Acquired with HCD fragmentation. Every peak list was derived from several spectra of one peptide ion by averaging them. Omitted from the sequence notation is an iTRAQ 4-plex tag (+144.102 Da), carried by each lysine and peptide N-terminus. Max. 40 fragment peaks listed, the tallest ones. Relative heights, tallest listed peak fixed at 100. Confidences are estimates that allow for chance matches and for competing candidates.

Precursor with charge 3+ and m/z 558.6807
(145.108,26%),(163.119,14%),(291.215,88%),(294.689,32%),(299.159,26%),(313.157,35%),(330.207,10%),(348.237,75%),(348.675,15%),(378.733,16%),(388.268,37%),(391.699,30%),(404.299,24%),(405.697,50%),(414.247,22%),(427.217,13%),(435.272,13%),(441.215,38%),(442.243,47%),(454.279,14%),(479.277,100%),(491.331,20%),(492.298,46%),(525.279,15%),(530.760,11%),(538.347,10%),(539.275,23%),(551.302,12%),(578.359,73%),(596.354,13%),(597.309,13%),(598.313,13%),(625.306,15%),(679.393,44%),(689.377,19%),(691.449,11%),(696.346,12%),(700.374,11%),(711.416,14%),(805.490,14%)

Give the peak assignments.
[(291.215, "y1 +K"), (404.299, "y2 +L"), (491.331, "y3 +S"), (578.359, "y4 +S"), (691.449, "y5 +I"), (805.490, "y6 +N"), (294.689, "b3^2 +KGN"), (330.207, "b4^2 +A"), (378.733, "b5^2 +P"), (435.272, "b6^2 +I"), (492.298, "b7^2 +N"), (145.108, "intact tag")]

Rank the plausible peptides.
KGNAPINISSLK (0.99)